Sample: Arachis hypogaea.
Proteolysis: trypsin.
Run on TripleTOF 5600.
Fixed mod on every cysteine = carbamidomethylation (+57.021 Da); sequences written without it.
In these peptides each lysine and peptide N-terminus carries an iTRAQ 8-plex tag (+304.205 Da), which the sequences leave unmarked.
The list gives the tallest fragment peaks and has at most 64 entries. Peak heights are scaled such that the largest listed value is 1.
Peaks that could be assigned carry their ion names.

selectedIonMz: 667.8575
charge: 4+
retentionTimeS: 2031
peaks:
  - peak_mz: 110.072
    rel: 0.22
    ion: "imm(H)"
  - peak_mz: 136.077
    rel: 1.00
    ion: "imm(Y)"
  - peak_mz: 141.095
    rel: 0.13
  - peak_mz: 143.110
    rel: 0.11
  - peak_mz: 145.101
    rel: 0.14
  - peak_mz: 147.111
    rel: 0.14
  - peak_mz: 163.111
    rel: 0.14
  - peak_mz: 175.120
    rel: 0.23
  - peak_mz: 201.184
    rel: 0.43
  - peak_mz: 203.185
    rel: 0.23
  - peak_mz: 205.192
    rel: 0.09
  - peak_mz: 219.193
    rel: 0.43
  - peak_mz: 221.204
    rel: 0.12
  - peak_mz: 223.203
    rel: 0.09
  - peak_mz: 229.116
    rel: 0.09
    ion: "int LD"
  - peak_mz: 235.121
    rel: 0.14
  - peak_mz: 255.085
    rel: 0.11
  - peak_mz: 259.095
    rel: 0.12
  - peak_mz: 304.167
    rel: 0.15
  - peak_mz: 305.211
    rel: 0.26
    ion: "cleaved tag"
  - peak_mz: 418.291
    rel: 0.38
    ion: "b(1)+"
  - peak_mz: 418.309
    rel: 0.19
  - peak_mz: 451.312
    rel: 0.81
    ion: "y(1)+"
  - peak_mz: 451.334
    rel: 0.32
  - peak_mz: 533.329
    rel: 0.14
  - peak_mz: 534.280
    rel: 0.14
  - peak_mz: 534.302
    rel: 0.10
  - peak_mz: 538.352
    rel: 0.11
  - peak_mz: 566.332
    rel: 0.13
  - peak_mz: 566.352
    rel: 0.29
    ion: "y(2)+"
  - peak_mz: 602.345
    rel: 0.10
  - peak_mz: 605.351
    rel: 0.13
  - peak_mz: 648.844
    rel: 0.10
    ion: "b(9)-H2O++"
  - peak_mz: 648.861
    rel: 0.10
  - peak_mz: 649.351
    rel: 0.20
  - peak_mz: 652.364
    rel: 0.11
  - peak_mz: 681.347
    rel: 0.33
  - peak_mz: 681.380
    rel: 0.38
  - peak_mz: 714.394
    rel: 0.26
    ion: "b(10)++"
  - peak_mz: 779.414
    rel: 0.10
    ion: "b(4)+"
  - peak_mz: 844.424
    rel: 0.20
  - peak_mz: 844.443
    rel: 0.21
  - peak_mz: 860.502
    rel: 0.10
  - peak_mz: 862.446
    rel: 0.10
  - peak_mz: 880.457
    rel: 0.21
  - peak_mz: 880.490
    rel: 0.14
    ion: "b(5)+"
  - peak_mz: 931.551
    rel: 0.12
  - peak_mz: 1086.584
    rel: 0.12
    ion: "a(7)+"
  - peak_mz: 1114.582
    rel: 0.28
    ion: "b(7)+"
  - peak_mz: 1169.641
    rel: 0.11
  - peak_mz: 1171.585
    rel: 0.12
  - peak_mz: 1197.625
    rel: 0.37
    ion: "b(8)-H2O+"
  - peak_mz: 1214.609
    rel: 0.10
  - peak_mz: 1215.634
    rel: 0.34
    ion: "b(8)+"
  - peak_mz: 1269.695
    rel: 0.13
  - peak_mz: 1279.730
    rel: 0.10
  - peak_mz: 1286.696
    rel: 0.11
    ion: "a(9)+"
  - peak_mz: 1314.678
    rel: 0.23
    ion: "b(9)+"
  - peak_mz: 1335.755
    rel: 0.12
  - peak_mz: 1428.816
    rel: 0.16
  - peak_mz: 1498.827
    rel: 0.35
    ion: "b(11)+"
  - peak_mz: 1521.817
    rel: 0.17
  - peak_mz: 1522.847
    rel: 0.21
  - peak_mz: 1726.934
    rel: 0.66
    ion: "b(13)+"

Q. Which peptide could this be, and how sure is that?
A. LMTETPHTVLALDVYNDK (99%)

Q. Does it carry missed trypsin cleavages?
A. There are none.